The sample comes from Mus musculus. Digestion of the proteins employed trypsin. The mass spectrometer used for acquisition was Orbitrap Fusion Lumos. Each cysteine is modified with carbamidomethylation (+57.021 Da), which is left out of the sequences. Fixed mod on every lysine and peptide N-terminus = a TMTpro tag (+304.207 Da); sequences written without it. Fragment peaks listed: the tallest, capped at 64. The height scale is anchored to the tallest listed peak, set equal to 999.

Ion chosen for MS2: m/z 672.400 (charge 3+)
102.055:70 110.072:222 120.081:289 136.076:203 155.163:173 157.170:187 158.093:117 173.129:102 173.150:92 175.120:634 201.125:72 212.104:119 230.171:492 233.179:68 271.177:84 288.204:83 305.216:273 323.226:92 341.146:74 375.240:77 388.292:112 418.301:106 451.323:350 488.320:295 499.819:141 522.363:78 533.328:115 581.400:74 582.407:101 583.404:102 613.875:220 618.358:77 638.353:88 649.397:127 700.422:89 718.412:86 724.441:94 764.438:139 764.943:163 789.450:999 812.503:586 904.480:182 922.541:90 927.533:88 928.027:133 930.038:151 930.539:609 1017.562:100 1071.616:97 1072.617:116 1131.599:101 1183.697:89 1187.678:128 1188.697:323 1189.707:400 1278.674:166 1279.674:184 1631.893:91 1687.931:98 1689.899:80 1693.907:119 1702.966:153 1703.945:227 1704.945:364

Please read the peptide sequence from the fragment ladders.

Taking the precursor at m/z 672.400 with its charge of 3+, we get a neutral mass of 2014.178 Da.

Here is the y series, read from the C-terminus and starting from water plus a proton (19.018):
y1 175.120: +156.102 = R
y2 288.204: +113.084 = L/I
y3 375.240: +87.036 = S
y4 488.320: +113.080 = L/I
y6 718.412: +230.092 = a gap that fits E + T, or M + V (order open)
y7 789.450: +71.038 = A
y8 904.480: +115.030 = D
y9 1017.562: +113.082 = L/I
y10 1131.599: +114.037 = N
y11 1278.674: +147.075 = F
What is left from the last y ion to MH+: 736.51 = K(+304.21) with the terminal +304.21

From these steps alone: KFNLDA<gap 230.092>LSLR. Mass does not tell L from I, so L stands for either.

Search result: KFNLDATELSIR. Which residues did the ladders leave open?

230.092 Da is TE, whose residues add up to 230.090.
Whole peptide: calculated 2014.171 Da, measured 2014.178.

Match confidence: 0.99
Fragment annotation: 175.120 -> y1, 288.204 -> y2, 375.240 -> y3, 488.320 -> y4, 718.412 -> y6, 789.450 -> y7, 904.480 -> y8, 1017.562 -> y9, 1131.599 -> y10, 1278.674 -> y11, 499.819 -> b3++, 613.875 -> b5++, 649.397 -> b6++, 764.438 -> b8++, 158.093 -> y1-NH3, 271.177 -> y2-NH3, 102.055 -> immonium E, 120.081 -> immonium F, 305.216 -> intact tag, 764.943 -> b8++ isotope, 1279.674 -> y11 isotope